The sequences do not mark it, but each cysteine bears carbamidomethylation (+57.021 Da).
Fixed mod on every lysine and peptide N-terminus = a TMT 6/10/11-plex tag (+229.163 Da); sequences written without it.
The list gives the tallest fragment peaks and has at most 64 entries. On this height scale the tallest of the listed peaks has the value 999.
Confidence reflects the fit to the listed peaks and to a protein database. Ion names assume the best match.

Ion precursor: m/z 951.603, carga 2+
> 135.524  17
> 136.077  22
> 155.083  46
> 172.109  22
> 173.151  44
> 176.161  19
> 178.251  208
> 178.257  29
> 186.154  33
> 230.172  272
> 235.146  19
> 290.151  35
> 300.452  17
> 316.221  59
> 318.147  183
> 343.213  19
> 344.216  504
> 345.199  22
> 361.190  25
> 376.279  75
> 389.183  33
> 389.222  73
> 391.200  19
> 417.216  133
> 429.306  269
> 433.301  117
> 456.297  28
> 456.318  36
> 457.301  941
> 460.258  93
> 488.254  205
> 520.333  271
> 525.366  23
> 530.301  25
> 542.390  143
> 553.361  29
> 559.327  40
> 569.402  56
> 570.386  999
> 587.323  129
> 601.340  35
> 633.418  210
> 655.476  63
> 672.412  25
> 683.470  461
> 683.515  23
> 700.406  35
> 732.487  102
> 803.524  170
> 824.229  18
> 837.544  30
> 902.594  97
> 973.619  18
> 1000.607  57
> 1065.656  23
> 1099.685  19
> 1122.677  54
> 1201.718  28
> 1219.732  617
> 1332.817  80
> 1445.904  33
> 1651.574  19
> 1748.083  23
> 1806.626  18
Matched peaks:
| m/z | ion |
|---|---|
| 570.386 | b3 |
| 457.301 | b2 |
| 1219.732 | y10 |
| 344.216 | b1 |
| 683.470 | b4 |
| 230.172 | cleaved tag |
| 520.333 | y3 |
| 429.306 | a2 |
| 633.418 | y4 |
| 488.254 | PGYVA internal |
| 318.147 | PGY internal |
| 803.524 | y6 |
| 542.390 | a3 |
| 417.216 | PGYV internal |
| 587.323 | PGYVAV internal |
| 433.301 | y2 |
| 732.487 | y5 |
| 902.594 | y7 |
| 1332.817 | y11 |
| 376.279 | y1 |
| 655.476 | a4 |
| 316.221 | a1 |
| 1000.607 | b7 |
| 1122.677 | y9 |
| 155.083 | PG internal |
| 1445.904 | y12 |
| 837.544 | b6 |
| 553.361 | b3-NH3 |
| 1201.718 | y10-H2O |
| 1065.656 | y8 |
| 136.077 | immonium Y |
| 1099.685 | b8 |
| 391.200 | GYVA internal |
Possible peptides:
* NLIIPGYVAVISGK (0.99)
Intensity explained: 85%; Neutral mass: 1901.191 Da; Order taken from the database: none

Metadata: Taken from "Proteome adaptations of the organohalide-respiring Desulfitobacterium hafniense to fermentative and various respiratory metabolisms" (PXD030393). Species of origin: Desulfitobacterium hafniense DCB-2. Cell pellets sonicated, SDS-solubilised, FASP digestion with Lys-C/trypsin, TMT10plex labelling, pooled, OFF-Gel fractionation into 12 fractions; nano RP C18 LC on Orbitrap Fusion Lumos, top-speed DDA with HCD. Sample details: strain: DCB-2; material: cells; extract: OFF-Gel peptide fraction; fraction: 12. The peptides result from digestion with trypsin. Which instrument and fragmentation? Orbitrap Fusion Lumos and HCD.